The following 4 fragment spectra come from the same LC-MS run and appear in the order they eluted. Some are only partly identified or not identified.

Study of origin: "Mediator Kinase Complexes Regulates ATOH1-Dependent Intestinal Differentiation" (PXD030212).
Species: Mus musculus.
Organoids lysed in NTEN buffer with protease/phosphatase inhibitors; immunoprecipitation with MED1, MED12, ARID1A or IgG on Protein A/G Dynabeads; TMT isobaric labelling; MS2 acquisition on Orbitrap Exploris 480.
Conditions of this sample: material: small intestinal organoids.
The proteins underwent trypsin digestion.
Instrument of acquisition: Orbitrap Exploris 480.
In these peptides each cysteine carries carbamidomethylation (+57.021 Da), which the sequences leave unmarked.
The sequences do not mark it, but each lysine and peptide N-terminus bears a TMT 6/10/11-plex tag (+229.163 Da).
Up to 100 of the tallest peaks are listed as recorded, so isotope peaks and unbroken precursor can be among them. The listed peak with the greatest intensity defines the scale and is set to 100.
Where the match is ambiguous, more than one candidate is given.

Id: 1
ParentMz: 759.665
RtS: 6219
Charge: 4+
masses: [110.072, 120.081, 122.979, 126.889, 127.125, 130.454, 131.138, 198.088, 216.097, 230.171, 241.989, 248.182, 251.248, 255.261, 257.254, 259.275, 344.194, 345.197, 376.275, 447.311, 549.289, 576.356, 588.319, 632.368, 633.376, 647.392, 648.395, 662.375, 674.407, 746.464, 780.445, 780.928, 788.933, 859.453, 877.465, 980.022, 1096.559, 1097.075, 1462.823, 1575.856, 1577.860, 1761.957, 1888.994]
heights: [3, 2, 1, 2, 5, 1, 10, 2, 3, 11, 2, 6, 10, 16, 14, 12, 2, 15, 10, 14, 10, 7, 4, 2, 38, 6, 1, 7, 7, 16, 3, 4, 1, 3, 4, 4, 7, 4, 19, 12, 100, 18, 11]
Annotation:
ion	m/z
imm. F	120.081
tag reporter	127.125
tag reporter	131.138
internal QS-H2O	198.088
internal QS	216.097
cleaved tag	230.171
b1	345.197
y1	376.275
y2	447.311
b3	549.289
y3	576.356
internal KDD	588.319
y4	647.392
y4 M+1	648.395
b4	662.375
b8++	674.407
b10-NH3++	780.928
b6-H2O	859.453
b6	877.465
b14-H2O++	980.022
b9	1462.823
b10	1577.860
b12	1761.957
Proposed peptides:
* N(deam)GFIQSLKDDPSQSAN(deam)LLAEAK, 0.45
* N(deam)GFIQSLKDDPSQ(deam)SANLLAEAK, 0.40
* N(deam)GFIQSLKDDPSQSANLLAEAK at M+1, 0.10
Protein: Immunoglobulin G-binding protein A (spa, P38507)

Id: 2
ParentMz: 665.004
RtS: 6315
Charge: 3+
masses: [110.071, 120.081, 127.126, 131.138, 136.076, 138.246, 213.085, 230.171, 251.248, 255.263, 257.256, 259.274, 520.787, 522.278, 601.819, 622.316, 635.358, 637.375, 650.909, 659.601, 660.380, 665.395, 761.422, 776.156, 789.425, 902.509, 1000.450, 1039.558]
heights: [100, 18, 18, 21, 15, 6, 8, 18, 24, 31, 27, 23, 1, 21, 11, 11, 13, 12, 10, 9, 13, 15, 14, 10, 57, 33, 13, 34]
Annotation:
ion	m/z
imm. H	110.071
imm. F	120.081
tag reporter	127.126
tag reporter	131.138
imm. Y	136.076
cleaved tag	230.171
b8++	601.819
b4	660.380
b5	789.425
b6	902.509
b7	1039.558
Proposed peptides:
* ITSEELHYFVQNHF, 0.75

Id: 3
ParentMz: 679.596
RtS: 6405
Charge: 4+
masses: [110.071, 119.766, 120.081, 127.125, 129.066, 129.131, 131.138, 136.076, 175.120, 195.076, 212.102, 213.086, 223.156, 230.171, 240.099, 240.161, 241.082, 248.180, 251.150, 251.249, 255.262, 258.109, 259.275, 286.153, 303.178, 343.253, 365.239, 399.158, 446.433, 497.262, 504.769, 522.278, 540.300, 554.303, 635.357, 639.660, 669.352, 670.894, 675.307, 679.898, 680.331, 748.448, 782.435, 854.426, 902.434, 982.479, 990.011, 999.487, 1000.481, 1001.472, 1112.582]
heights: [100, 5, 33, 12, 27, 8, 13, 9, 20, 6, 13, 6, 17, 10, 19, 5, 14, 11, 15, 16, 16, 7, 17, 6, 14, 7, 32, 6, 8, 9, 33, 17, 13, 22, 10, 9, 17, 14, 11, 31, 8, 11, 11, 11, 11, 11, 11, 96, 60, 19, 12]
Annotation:
ion	m/z
imm. H	110.071
imm. F	120.081
tag reporter	127.125
tag reporter	129.131
tag reporter	131.138
imm. Y	136.076
y1	175.120
internal PN	212.102
internal LH-CO	223.156
cleaved tag	230.171
internal EQ-H2O	240.099
internal LH	251.150
internal EQ	258.109
y2-NH3	286.153
y2	303.178
y5	675.307
y7	902.434
y8	999.487
y9	1112.582
Proposed peptides:
* EQQN(deam)AFYEILHLPNLNEEQR, 0.55
* EQ(deam)QNAFYEILHLPNLNEEQR, 0.10
* EQQ(deam)NAFYEILHLPNLNEEQR, 0.10

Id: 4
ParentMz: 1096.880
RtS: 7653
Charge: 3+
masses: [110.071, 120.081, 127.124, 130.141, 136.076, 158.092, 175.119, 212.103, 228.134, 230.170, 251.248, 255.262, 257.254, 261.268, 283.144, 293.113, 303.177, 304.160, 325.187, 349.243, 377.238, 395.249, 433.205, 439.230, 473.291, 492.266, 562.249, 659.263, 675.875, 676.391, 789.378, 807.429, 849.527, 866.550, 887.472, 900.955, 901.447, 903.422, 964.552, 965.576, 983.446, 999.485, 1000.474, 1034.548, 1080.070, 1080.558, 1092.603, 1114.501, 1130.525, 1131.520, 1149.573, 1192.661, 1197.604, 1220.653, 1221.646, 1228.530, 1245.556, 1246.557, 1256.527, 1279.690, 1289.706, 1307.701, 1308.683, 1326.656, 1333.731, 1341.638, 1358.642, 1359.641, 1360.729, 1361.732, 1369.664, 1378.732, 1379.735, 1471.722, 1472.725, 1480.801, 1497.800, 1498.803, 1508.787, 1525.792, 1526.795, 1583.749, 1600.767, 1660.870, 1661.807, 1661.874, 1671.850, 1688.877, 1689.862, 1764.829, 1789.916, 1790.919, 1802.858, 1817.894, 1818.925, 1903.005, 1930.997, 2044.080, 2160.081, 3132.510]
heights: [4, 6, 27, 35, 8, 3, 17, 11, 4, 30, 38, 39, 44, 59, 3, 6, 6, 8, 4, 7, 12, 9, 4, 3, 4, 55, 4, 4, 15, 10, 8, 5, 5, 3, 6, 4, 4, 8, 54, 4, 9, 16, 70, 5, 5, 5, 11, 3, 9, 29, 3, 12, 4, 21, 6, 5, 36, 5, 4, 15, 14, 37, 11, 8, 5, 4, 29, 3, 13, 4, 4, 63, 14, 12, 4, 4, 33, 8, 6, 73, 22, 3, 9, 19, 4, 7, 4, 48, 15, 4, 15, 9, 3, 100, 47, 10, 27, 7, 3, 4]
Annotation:
ion	m/z
imm. F	120.081
tag reporter	127.124
tag reporter	130.141
imm. Y	136.076
y1-NH3	158.092
y1	175.119
internal PN	212.103
internal LN	228.134
cleaved tag	230.170
internal YE	293.113
y2	304.160
internal PNL	325.187
a1	349.243
b1	377.238
y3	433.205
internal PNLN	439.230
internal N(deam)K	473.291
b2	492.266
y4	562.249
y5-NH3	659.263
y6	789.378
b3	849.527
b11-NH3++	900.955
y7	903.422
b4	964.552
y8-NH3	983.446
y8	1000.474
b5	1092.603
y9-NH3	1114.501
y9	1131.520
b6	1220.653
b6 M+1	1221.646
y10-NH3	1228.530
y10	1245.556
y10 M+1	1246.557
b7-H2O	1289.706
b7	1307.701
y11-NH3	1341.638
y11	1358.642
y11 M+1	1359.641
b8-H2O	1360.729
b8-H2O M+1	1361.732
b8	1378.732
b8 M+1	1379.735
y12	1471.722
y12 M+1	1472.725
b9-NH3	1508.787
b9	1525.792
b9 M+1	1526.795
y13-NH3	1583.749
y13	1600.767
a10	1660.870
a10 M+1	1661.874
b10-NH3	1671.850
b10	1688.877
a11	1789.916
a11 M+1	1790.919
b11	1817.894
a12	1903.005
b12	1930.997
b13	2044.080
Proposed peptides:
* FN(deam)KDQQSAFYEILNMPNLNEEQ(deam)R, 0.99
Protein: Immunoglobulin G-binding protein A (spa, P38507)